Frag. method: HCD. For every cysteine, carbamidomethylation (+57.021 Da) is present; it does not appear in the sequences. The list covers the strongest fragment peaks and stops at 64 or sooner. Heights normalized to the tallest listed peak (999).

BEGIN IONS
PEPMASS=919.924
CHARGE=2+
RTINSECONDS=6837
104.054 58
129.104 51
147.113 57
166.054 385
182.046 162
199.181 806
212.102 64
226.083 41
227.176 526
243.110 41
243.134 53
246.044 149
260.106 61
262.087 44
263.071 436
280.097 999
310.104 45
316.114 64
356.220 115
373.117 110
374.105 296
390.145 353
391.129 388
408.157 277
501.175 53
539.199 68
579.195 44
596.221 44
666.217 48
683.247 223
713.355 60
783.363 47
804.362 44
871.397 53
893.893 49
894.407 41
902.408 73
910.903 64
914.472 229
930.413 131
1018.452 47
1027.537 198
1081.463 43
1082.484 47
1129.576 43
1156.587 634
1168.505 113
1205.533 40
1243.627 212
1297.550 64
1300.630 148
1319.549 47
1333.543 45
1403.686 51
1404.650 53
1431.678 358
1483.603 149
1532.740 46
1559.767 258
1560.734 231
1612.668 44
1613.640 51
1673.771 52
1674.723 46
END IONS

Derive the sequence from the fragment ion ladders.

Charge 2+ and m/z 919.924 put the neutral mass of the precursor at 1837.833 Da.

From the C-terminus, the y series, with water plus one proton (19.018) as its origin:
y1 166.054: +147.036 = M(+15.99)
y2 280.097: +114.043 = N
y3 408.157: +128.060 = Q
y4 539.199: +131.042 = M
y5 596.221: +57.022 = G
y6 683.247: +87.026 = S
y 1081.463: +398.216 = a stretch of undetermined residues
y 1168.505: +87.042 = S
y 1297.550: +129.045 = E
y 1483.603: +186.053 = tentatively A + D, or E + G, order unknown
Step from the final y ion to the whole peptide (MH+): 355.24 = a stretch of undetermined residues

The b series is read from the N-terminus and starts from a proton (1.007):
b2 227.176: +226.169 = a mass that would fit L/I + L/I
b3 356.220: +129.044 = E
b 914.472: +558.252 = a stretch of undetermined residues
b 1027.537: +113.065 = L/I
b 1156.587: +129.050 = E
b 1243.627: +87.040 = S
b 1300.630: +57.003 = G
b 1431.678: +131.048 = M
b 1673.771: +242.093 = tentatively N + Q, order unknown
Step from the final b ion to the whole peptide (MH+ - H2O): 147.06 = M(+15.99)

Across the two ladders, b 914.472 to the complement of y 1081.463: 156.09 = R

Result: [gap 226.169]E[gap 186.053]ESRLESGMQNM(ox), incomplete where a mass is shown. I and L are not distinguished.

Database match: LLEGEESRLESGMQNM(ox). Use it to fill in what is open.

The gap of 226.169 is LL, calculated 226.168.
The gap of 186.053 is GE, calculated 186.064.
Peptide mass: 1837.819 Da (calculated).

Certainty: confident
Peak assignments: Imm-M (104.054), y1 (166.054), a2 (199.181), b2 (227.176), int QN (243.110), int LE (243.134), int MQ (260.106), y2-H2O (262.087), y2-NH3 (263.071), y2 (280.097), int EGE (316.114), b3 (356.220), y3-H2O (390.145), y3-NH3 (391.129), y3 (408.157), y4 (539.199), y5-NH3 (579.195), y5 (596.221), y6-NH3 (666.217), y6 (683.247), parent-H2O(2+) (910.903), b8 (914.472), b9 (1027.537), y9 (1081.463), b10 (1156.587), y10 (1168.505), b11 (1243.627), y11 (1297.550), b12 (1300.630), a13 (1403.686), b13 (1431.678), y13 (1483.603), b14 (1559.767), y14 (1612.668), b15 (1673.771)